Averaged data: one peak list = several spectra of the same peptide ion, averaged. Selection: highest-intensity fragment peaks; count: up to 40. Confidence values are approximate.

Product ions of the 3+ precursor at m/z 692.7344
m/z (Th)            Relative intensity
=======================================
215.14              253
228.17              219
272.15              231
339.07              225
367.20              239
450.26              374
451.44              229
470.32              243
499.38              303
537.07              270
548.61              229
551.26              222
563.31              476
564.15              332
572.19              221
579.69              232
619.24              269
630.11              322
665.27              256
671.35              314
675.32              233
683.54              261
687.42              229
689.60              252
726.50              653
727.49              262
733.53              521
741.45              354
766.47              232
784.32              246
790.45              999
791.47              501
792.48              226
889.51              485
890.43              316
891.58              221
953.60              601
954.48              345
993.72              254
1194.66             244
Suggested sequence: TLGLLATIVGALYGGILM[Oxidation]QR, probability 0.90
Modifications: oxidation on M18
Elemental formula: C94H162N24O26S
Monoisotopic mass: 2075.1813 Da
Protein's organism: Escherichia coli
Stretches of unproven order: T1-L2, L4-V9, G10-L12, G15-I16, M18-R20
Peak assignments:
- y7, 790.45
- y8, 953.60
- y6, 733.53
- y7 isotope, 791.47
- y4, 563.31
- y3, 450.26
- y8 isotope, 954.48
- b2, 215.14
- y11, 1194.66
- b10 2+ or a5, 470.32
- y6 2+ or b4-H2O, 367.20
- b8-NH3, 766.47
- b3, 272.15

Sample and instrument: The sample comes from Escherichia coli. Acquired with HCD fragmentation. Fragment m/z values are accurate only to about 0.5.